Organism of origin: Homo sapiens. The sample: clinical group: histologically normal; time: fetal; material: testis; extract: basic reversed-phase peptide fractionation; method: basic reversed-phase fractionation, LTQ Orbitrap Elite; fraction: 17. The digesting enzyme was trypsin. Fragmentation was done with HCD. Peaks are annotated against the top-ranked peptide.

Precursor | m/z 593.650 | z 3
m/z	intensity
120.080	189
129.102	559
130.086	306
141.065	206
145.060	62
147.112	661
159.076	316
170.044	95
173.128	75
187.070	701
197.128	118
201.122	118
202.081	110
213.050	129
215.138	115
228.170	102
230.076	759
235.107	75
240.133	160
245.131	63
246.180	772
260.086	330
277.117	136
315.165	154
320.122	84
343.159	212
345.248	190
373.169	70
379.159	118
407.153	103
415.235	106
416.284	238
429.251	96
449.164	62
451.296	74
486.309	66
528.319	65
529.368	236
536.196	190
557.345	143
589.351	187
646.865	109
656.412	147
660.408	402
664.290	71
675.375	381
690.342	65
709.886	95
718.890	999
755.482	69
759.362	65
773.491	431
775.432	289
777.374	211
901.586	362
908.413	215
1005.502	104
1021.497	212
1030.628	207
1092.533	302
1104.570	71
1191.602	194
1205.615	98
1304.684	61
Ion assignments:
147.11  y(1) +K
246.18  y(2) +V
345.25  y(3) +V
173.13  y(3) 2+
416.28  y(4) +A
529.37  y(5) +L
660.41  y(6) +M
773.49  y(7) +L
901.59  y(8) +K
451.30  y(8) 2+
1030.63  y(9) +E
589.35  y(10) 2+ +F
646.87  y(11) 2+ +D
675.38  y(12) 2+ +G
718.89  y(13) 2+ +S
775.43  y(14) 2+ +L
230.08  b(2) +(carb)-GE
343.16  b(3) +L
129.10  y(1)-H2O
130.09  y(1)-NH3
228.17  y(2)-H2O
709.89  y(13)-H2O 2+
202.08  a(2)
315.17  a(3)
145.06  int. SG
201.12  int. LS
245.13  int. LM
260.09  int. SGD
277.12  int. FE
320.12  int. GDF
373.17  int. LSGD
407.15  int. SGDF
415.24  int. MLAV
429.25  int. LMLA
449.16  int. GDFE
486.31  int. KLML
120.08  immonium F
Match: (carb)-GELSGDFEKLMLAVVK
Assignment confidence: 99%
Modified residues: carbamylation on the N-terminus; Elemental formula: C79H131N19O25S; Calculated mass: 1777.9284 Da; Intensity explained: 69%; Cleavages seen: 14 of 15; Protein's organism: Homo sapiens; Observed mass: 1777.928 Da; Residues whose order the peaks leave open: G1-E2